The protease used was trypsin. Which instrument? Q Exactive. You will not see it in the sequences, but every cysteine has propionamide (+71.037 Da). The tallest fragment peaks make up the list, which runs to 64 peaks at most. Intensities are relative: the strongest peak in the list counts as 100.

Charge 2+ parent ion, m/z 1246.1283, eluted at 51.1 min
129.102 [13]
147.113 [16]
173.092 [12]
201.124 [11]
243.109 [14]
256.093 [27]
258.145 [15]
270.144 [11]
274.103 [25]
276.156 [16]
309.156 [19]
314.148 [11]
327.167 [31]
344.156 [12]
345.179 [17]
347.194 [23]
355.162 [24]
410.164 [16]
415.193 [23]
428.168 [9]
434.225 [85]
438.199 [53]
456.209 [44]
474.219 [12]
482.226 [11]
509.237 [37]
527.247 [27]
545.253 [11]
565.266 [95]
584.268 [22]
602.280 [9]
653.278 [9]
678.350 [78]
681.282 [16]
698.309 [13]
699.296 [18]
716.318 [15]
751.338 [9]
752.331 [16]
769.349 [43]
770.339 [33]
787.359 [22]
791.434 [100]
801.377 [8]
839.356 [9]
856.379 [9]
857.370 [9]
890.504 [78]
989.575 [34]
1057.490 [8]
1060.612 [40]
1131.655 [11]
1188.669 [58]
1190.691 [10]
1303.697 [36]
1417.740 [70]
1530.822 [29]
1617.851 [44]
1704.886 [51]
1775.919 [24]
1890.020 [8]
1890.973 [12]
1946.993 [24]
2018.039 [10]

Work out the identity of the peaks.
y1-H2O at 129.10, y1 at 147.11, internal-TA at 173.09, internal-VT at 201.12, internal-AGN at 243.11, b3-H2O at 256.09, y2-H2O at 258.15, b3 at 274.10, y2 at 276.16, internal-AGNA at 314.15, internal-TAGN at 344.16, internal-GSVT at 345.18, y3 at 347.19, b4-H2O at 355.16, y4 at 434.23, b5-H2O at 456.21, b5 at 474.22, b6-H2O at 527.25, b6 at 545.25, y5 at 565.27, b7-H2O at 584.27, b7 at 602.28, y6 at 678.35, b8-H2O at 698.31, b8-NH3 at 699.30, b8 at 716.32, b9-H2O at 769.35, b9-NH3 at 770.34, b9 at 787.36, y7 at 791.43, b10-H2O at 856.38, b10-NH3 at 857.37, y8 at 890.50, y9 at 989.58, b12-NH3 at 1057.49, y10 at 1060.61, y11 at 1131.66, y12 at 1188.67, y13 at 1303.70, y14 at 1417.74, y15 at 1530.82, y16 at 1617.85, y17 at 1704.89, y18 at 1775.92, y20 at 1946.99, y21 at 2018.04

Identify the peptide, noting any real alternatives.
EGSVTAGNASSLNDGAAVVLLMSAEK - almost certain, 99%

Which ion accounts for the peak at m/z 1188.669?
m/z 1188.669, ion y12, the last 12 residues (GAAVVLLMSAEK), charge 1+.

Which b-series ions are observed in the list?
b3, b5, b6, b7, b8 and b9.

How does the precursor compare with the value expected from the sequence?
Since the calculated m/z is 1246.1209, the error works out to +6.0 ppm.

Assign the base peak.
Identity of m/z 791.434: y7 - the last 7 residues (LLMSAEK), charge 1+.